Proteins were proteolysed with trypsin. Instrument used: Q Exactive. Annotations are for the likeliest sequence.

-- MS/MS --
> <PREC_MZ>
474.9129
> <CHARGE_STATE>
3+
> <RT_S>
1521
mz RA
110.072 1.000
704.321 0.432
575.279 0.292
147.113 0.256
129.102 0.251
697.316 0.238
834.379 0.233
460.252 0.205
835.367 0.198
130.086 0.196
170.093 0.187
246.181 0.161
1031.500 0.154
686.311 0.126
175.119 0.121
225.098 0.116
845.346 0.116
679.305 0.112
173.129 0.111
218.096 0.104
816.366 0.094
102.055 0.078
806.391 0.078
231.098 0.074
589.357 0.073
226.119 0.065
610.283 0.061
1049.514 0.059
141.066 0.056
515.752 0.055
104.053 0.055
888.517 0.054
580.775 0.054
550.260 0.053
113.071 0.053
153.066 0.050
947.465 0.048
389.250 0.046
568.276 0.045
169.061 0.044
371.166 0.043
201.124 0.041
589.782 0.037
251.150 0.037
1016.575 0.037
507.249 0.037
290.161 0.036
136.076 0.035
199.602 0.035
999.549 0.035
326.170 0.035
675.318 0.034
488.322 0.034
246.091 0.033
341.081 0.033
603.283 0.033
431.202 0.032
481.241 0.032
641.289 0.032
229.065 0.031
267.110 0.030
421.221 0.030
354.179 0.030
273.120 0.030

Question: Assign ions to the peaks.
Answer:
  147.113 y1 +K
  246.181 y2 +V
  589.357 y5 +ITE
  225.098 b2 +HS
  568.276 b5 +LTE
  697.316 b6 +E
  834.379 b7 +H
  947.465 b8 +I
  129.102 y1-H2O
  130.086 y1-NH3
  421.221 b4-H2O
  550.260 b5-H2O
  679.305 b6-H2O
  816.366 b7-H2O
  515.752 b9-H2O 2+
  173.129 internal SL-CO
  201.124 internal SL
  231.098 internal TE
  251.150 internal HI
  267.110 internal EH
  481.241 internal EHIT
  102.055 imm(E)
  110.072 imm(H)

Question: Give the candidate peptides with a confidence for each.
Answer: HSLTEEHITEVK
How sure: 99%
Another precursor seems to contribute: NMEDAVDR (2+), giving y1 175.119, b2 246.091, y4 460.252, y5 575.279, y6 704.321, y7 835.367